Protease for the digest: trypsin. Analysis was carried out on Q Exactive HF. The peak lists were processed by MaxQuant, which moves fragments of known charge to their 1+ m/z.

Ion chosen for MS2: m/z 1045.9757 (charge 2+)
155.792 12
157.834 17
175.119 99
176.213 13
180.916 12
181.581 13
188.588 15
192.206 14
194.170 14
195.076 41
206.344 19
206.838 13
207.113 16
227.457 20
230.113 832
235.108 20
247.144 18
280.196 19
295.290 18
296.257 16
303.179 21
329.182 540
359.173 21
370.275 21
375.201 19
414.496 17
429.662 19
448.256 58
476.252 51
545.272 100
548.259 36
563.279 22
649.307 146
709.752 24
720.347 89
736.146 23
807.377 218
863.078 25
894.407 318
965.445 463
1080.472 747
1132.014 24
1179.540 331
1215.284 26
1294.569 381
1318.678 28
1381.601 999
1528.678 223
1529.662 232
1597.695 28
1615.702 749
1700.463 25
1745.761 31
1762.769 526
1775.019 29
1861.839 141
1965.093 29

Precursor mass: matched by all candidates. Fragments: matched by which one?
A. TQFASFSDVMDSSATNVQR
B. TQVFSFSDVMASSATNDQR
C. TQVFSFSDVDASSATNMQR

C - TQVFSFSDVDASSATNMQR. The number of matched b and y ions is 4 for A, 14 for B and 20 for C.

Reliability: near certain, 99%
Fragment assignments: 175.119 y1 +R, 303.179 y2 +Q, 548.259 y4 +NM, 649.307 y5 +T, 720.347 y6 +A, 807.377 y7 +S, 894.407 y8 +S, 965.445 y9 +A, 1080.472 y10 +D, 1179.540 y11 +V, 1294.569 y12 +D, 1381.601 y13 +S, 1528.678 y14 +F, 1615.702 y15 +S, 1762.769 y16 +F, 1861.839 y17 +V, 230.113 b2 +TQ, 329.182 b3 +V, 476.252 b4 +F, 563.279 b5 +S, 1597.695 y15-H2O, 545.272 b5-H2O, 448.256 a4, 207.113 internal FS-CO, 235.108 internal FS, 247.144 internal VF, 375.201 internal QVF